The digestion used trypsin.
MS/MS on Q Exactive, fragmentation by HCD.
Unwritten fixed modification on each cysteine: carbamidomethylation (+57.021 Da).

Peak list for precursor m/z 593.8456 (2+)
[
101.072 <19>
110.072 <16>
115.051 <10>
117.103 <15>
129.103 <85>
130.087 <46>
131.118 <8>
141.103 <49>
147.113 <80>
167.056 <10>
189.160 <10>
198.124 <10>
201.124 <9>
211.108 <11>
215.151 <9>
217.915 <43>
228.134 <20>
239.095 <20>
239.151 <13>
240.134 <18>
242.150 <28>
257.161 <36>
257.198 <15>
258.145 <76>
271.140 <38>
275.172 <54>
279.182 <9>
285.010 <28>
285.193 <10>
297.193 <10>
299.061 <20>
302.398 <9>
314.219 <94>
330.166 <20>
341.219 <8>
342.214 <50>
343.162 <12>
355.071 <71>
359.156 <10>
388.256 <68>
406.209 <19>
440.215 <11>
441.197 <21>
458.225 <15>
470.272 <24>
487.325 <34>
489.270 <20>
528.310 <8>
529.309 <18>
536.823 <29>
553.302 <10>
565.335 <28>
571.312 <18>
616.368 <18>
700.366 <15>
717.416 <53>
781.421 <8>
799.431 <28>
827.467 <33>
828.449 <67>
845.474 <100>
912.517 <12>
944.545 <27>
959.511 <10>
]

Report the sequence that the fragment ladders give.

Converting the precursor at m/z 593.8456 (2+) to neutral mass gives 1185.677 Da.

Series: y; read from: C-terminus; start: water plus a proton (19.018):
y1 147.113: +128.095 = K
y2 275.172: +128.059 = Q
y3 388.256: +113.084 = L/I
y4 487.325: +99.069 = V
y5 616.368: +129.043 = E
y6 717.416: +101.048 = T
y7 845.474: +128.058 = Q
y8 944.545: +99.071 = V
Last y ion to whole peptide (MH+): 242.14 = perhaps E + L/I, or K + N (order unknown)

b series from the N-terminal end, starting value H+ (1.007):
b(n) 342.214: +341.207 = an unread stretch
b(n) 470.272: +128.058 = Q
b(n) 700.366: +230.094 = perhaps E + T, or M + V (order unknown)
b(n) 799.431: +99.065 = V
b(n) 912.517: +113.086 = L/I
Going from the last b ion to the whole peptide (MH+ minus water): 256.16 = perhaps K + Q (order unknown)

Putting the steps together: <gap 242.14>VQTEVLQK. This is not a full sequence. I and L are not distinguished.

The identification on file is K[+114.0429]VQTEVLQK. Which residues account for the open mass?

K[+114.0429] weighs 242.138, for the gap of 242.14.
Whole peptide: calculated 1185.672 Da, measured 1185.677.

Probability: 0.99
Assignments:
  845.474 y7
  314.219 a2
  129.103 y1-H2O
  147.113 y1
  258.145 y2-NH3
  388.256 y3
  828.449 y7-NH3
  275.172 y2
  717.416 y6
  342.214 b2
  130.087 y1-NH3
  257.161 y2-H2O
  487.325 y4
  827.467 y7-H2O
  242.150 int LQ
  799.431 b6
  944.545 y8
  470.272 b3
  228.134 int VQ
  330.166 int TEV
  101.072 imm. Q
  616.368 y5
  458.225 int VQTE
  700.366 b5
  912.517 b7
  359.156 int QTE
  215.151 a1
  781.421 b6-H2O
  341.219 int VLQ